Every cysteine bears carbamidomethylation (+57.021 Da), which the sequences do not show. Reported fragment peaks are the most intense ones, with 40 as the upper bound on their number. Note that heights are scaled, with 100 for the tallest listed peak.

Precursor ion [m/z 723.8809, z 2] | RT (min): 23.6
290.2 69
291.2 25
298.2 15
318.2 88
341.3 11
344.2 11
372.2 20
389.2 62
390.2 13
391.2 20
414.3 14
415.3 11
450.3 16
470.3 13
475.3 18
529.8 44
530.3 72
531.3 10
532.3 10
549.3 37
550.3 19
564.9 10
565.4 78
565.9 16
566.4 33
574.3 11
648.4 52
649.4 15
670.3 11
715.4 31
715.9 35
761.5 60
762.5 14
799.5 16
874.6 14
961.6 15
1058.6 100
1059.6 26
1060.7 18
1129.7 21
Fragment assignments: y4 450.3 | y5 +V 549.3 | y6 +V 648.4 | y7 +L 761.5 | y8 +I 874.6 | y9 +S 961.6 | y10 +P 1058.6 | y10++ 529.8 | y11 +A 1129.7 | y11++ 565.4 | b2 +WM 318.2 | b3 +A 389.2 | b7 799.5 | y5-NH3 532.3 | a2 290.2 | b3-NH3 or y7-H2O++ 372.2 | b3 M+1 390.2 | y6 M+1 649.4 | y7 M+1 762.5 | y10 M+1 1059.6
Top candidate: WMAPSILVVSGMR
Certainty: 99%
Modified residues: none
Elemental formula: C65H107N17O16S2
Error: -3.5 ppm
Bonds covered: 8 of 12
Protein: Restriction of telomere capping protein 5 (RTC5, Q12108)
Protein's organism: Saccharomyces cerevisiae
Neutral mass: 1445.747 Da
Stretches of unproven order: W1-M2, S10-R13

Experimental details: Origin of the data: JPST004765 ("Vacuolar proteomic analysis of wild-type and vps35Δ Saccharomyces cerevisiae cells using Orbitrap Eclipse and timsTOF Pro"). The material is from Saccharomyces cerevisiae. Label-free proteomics of vacuoles isolated from wild-type and vps35Δ (retromer-deficient) Saccharomyces cerevisiae BY4741 cells harvested at stationary phase. The aim is to identify retromer cargoes that accumulate on vacuoles when retromer fails and that promote vacuolar membrane curvature linked to lipid droplet degradation. Experimental condition: strain: BY4741; material: isolated vacuoles; genotype: vps35 deletion; time: stationary phase. The protease here was trypsin. Fragment m/z values are accurate only to about 0.5.